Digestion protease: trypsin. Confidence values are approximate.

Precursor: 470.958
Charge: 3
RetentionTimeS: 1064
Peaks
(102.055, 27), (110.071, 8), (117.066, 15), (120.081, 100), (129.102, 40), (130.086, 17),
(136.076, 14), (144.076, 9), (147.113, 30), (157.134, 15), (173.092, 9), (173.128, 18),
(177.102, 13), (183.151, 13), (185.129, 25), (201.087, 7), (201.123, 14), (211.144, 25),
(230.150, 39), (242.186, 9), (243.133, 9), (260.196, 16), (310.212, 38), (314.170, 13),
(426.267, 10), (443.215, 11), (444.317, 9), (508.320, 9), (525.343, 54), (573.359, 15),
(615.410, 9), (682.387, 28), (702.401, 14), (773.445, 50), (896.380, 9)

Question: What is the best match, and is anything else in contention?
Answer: KSPLVIAEELALK, almost certain

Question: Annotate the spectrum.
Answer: imm(E) at 102.055, y1-H2O at 129.102, y1-NH3 at 130.086, y1 at 147.113, y2-H2O at 242.186, y2 at 260.196, internal PLV at 310.212, internal IAE at 314.170, b4 at 426.267, internal IAEE at 443.215, y4 at 444.317, b5 at 525.343, y5 at 573.359, y6 at 702.401, y7 at 773.445

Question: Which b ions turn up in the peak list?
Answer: b4 and b5.